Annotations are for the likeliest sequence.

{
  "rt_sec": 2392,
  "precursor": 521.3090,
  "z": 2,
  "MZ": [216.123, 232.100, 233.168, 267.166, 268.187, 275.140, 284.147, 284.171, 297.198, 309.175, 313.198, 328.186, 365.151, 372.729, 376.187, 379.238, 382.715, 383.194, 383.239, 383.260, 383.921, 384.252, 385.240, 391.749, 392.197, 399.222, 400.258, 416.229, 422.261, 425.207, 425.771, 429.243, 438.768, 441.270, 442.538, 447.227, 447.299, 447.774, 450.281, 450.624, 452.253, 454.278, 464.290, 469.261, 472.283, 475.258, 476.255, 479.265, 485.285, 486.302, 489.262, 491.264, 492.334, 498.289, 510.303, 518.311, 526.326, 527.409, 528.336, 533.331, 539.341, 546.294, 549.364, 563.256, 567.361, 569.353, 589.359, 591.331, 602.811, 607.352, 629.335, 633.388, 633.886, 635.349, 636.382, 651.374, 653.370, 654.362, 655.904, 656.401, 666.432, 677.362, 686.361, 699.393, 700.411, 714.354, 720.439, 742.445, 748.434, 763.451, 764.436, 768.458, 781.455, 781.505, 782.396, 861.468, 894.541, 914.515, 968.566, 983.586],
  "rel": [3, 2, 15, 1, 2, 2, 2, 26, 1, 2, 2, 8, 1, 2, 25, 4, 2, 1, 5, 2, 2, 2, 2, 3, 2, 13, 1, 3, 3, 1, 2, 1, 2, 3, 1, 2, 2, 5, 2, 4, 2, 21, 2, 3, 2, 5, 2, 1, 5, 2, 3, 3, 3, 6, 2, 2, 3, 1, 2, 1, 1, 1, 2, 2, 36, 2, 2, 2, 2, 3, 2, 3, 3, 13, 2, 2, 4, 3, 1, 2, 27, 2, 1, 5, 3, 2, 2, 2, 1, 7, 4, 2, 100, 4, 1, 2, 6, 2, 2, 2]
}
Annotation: {"y2+ +HK": 284.171, "y3+ +V": 383.239, "y4+ +A": 454.278, "y5+ +L": 567.361, "y6+ +V": 666.432, "y7+ +D": 781.455, "y8+ +I": 894.541, "y8++": 447.774, "b3+ +FID": 376.187, "b4+ +V": 475.258, "y7-H2O+": 763.451, "y7-NH3+": 764.436, "y7-NH3++": 382.715, "y8-H2O++": 438.768, "a2+": 233.168, "int IDV": 328.186, "int DVLA": 399.222, "int IDVL": 441.270}
Best candidate: FIDVLAVHK (confidence 99%)
Precursor mass error: +1.5 ppm
Share of listed intensity explained: 62%
Backbone bonds with an ion: 7 of 8
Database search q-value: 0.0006
Neutral mass: 1040.603 Da

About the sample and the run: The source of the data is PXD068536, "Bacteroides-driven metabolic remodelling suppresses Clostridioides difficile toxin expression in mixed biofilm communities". The material is from Phocaeicola dorei CL02T00C15. Sample details: strain: CL02T00C15; medium: SAB+ broth. Enzyme used for proteolysis: trypsin. Source instrument: timsTOF Pro.